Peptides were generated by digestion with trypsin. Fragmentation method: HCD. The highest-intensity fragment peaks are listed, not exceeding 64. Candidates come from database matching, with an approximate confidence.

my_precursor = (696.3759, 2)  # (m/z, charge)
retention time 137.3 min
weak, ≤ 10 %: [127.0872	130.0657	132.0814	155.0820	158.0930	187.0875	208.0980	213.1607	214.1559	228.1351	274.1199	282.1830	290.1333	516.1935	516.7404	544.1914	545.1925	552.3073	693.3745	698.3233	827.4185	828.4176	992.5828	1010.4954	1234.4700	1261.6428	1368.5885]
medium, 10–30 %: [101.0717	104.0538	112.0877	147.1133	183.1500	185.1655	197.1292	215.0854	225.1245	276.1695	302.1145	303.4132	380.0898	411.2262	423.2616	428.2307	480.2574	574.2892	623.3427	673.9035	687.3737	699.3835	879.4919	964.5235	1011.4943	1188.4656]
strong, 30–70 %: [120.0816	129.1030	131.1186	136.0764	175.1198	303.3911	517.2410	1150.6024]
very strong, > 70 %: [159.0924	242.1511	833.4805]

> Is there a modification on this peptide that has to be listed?
No, nothing to report.

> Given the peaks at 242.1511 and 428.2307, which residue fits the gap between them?
Peak-to-peak difference 186.0796; matches tryptophan (W), residue mass 186.0793.

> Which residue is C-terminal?
That is lysine (K).

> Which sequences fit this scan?
- IQWMPIAEYLK | confident

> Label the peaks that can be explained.
* 101.0717 = immonium Q
* 104.0538 = immonium M
* 129.1030 = y1-H2O+
* 136.0764 = immonium Y
* 147.1133 = y1+
* 159.0924 = immonium W
* 214.1559 = a2+
* 225.1245 = b2-NH3+
* 242.1511 = b2+
* 282.1830 = int PIA
* 411.2262 = int PIAE
* 423.2616 = y3+
* 428.2307 = b3+
* 552.3073 = y4+
* 574.2892 = int PIAEY
* 623.3427 = y5+
* 687.3737 = prec-H2O++
* 833.4805 = y7+
* 964.5235 = y8+
* 1150.6024 = y9+
* 1261.6428 = y10-NH3+

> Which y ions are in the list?
y1, y3, y4, y5, y7, y8 and y9.

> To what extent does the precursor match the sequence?
Calc. m/z 696.3732, error +3.8 ppm.

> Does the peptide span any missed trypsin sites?
None.

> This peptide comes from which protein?
GH03273p (CG8128, Q961V9), residues 262 to 272 (other genes whose proteins hold it: 1).